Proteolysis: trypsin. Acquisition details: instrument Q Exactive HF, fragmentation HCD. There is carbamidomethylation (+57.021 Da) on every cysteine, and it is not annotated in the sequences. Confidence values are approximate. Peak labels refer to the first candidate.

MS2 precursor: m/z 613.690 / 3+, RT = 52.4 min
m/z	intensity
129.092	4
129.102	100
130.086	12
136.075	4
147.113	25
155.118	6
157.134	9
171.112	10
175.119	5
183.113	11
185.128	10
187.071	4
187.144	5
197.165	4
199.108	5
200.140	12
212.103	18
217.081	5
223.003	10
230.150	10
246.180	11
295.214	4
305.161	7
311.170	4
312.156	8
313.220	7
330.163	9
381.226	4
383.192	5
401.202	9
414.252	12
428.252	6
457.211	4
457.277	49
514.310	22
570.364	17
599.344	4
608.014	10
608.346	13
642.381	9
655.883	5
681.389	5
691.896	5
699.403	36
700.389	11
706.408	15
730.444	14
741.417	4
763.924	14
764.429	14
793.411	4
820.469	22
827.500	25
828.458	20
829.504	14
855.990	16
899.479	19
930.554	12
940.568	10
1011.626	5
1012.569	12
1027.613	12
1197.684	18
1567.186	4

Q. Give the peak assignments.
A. y_1-H2O = 129.10, y_4 = 457.28, b_7 = 699.40, y_1 = 147.11, y_7 = 827.50, y_15++ = 820.47, b_8 = 828.46, b_9 = 899.48, y_11 = 1197.68, internal-PN = 212.10, y_5 = 570.36, y_16++ = 855.99, y_13++ = 706.41, y_14++ M+1 = 764.43, y_14++ = 763.92, p-NH3+++ M+1 = 608.35, b_10 = 1012.57, b_2 = 200.14, y_1-NH3 = 130.09, y_7++ = 414.25, y_2 = 246.18, b_2-NH3 = 183.11, y_8 = 940.57, internal-AI = 185.13, p-NH3+++ = 608.01, internal-IG = 171.11, internal-AI-CO = 157.13, b_6 = 642.38, internal-AIDT = 401.20, b_3 = 313.22, b_4 = 428.25, y_12++ = 655.88, b_7-H2O = 681.39, internal-DT = 217.08, b_13++ = 691.90, y_9 = 1011.63, internal-PNV = 311.17, internal-GE = 187.07, b_3-H2O = 295.21, y_11++ = 599.34

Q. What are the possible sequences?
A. {"KAIDTIGEALKELPNVK": "high, 99%"}

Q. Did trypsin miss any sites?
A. 2 in total, after K1 and K11.

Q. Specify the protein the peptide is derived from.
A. Ornithine aminotransferase (BJF96_g1823, A0A2J8F4Y4), residues 423 to 439.